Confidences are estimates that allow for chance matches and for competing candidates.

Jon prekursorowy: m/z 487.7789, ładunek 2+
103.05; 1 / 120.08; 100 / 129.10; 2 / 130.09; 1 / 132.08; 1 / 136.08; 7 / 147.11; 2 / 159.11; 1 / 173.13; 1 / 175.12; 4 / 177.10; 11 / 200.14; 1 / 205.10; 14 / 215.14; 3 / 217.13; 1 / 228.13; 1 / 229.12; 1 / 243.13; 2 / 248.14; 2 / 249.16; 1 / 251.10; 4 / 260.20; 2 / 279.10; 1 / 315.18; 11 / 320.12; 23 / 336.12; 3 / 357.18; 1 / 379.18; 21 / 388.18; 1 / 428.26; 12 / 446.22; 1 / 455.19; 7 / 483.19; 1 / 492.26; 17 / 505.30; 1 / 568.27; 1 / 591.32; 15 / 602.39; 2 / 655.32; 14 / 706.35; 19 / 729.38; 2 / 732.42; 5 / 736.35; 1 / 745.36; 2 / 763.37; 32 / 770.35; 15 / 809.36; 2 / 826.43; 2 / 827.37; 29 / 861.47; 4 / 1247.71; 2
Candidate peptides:
  IENLASSLK, probability 0.90
Calculated mass: 973.5444 Da
Precursor error: -1.2 ppm
Explained intensity: 6%
Bond coverage: 6 of 8
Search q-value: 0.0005
Neutral mass: 973.543 Da
Residues the ladder does not order: A5-S7
Fragment annotation:
129.10	y(1)-H2O
130.09	y(1)-NH3
147.11	y(1)
215.14	a(2)
243.13	b(2)
260.20	y(2)
357.18	b(3)
505.30	y(5)
732.42	y(7)
861.47	y(8)

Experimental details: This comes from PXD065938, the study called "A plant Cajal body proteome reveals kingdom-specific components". Taxon: Nicotiana benthamiana. The sample: material: leaf nuclear fractions and isolated Cajal bodies; extract: fluorescence-activated sorted nuclei and particles, crosslink reversed; method: label-free, Orbitrap Exploris 480, top20 HCD; pooled peak list. Enzyme used for proteolysis: trypsin. Where isotope peaks gave a fragment's charge, it was converted to its singly charged m/z.